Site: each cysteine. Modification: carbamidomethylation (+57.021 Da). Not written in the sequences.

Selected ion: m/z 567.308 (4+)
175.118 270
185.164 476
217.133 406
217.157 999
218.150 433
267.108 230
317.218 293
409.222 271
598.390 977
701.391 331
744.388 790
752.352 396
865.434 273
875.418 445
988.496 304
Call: AEEHTIALGQM(+15.99)TEKIPAIVAK
Estimated probability: 0.90
Mods: oxidation on M11
Molecular formula: C99H168N26O32S
Bonds covered: 5 of 20
Protein match: Septation ring formation regulator EzrA (ezrA, Q8DTQ3)
Protein positions: 206-226
Organism: Streptococcus mutans
Annotation:
175.118 270 ?
185.164 476 ?
217.133 406 ?
217.157 999 ?
218.150 433 y2
267.108 230 ?
317.218 293 y3
409.222 271 ?
598.390 977 y6
701.391 331 y13^2+
744.388 790 ?
752.352 396 b7
865.434 273 b8
875.418 445 ?
988.496 304 ?

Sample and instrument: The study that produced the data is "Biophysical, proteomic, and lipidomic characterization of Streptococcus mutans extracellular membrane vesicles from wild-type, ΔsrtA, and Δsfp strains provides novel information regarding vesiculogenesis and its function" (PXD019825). In terms of species, the sample is from Streptococcus mutans serotype C. Experimental condition: material: cytoplasmic membrane; medium: Terleckyj defined medium; genotype: srtA deletion. The digestion used trypsin. The experiment used Q Exactive HF as its mass spectrometer.